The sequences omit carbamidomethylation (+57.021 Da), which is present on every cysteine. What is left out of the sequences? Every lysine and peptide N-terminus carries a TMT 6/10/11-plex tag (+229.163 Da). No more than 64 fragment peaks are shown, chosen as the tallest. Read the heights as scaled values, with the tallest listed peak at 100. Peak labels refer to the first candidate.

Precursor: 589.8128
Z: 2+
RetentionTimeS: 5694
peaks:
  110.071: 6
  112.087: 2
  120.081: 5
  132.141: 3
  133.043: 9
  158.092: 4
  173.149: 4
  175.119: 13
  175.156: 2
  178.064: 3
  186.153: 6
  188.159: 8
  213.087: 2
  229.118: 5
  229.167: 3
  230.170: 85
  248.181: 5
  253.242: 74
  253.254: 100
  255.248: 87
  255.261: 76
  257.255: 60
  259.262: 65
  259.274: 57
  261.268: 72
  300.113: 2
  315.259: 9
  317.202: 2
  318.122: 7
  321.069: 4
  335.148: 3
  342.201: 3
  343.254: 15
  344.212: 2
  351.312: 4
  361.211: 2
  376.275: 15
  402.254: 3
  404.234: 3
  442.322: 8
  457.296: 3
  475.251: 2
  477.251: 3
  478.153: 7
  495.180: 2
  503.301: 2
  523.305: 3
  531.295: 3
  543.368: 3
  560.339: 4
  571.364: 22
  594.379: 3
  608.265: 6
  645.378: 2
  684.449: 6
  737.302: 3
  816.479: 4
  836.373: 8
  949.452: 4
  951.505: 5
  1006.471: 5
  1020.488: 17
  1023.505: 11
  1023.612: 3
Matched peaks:
y1: 175.119
y2: 335.148
y3: 495.180
y4: 608.265
y5: 737.302
y6: 836.373
b1: 343.254
b2: 442.322
b3: 571.364
b4: 684.449
y1-NH3: 158.092
y2-NH3: 318.122
y3-NH3: 478.153
a1: 315.259
a3: 543.368
imm. R-NH3: 112.087
imm. C(cam): 133.043
whole tag: 230.170
Candidate peptides:
#1 IVELCCR (90%)
Elemental formula: C46[13C]4H88N13[15N]O14S2
Theoretical neutral mass: 1177.6150 Da
Measured neutral mass: 1177.611 Da
Order taken from the database: none

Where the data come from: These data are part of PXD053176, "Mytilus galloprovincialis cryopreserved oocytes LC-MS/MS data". Sample source (organism): Mytilus galloprovincialis. The sample: material: oocytes; multiplexed conditions: seawater control, DMSO 1.5 M, ethylene glycol 1.5 M, each cryoprotectant with flash freezing or monitored slow freezing; fraction: 5. Proteins were proteolysed with trypsin. The mass spectrometer was LTQ Orbitrap Elite.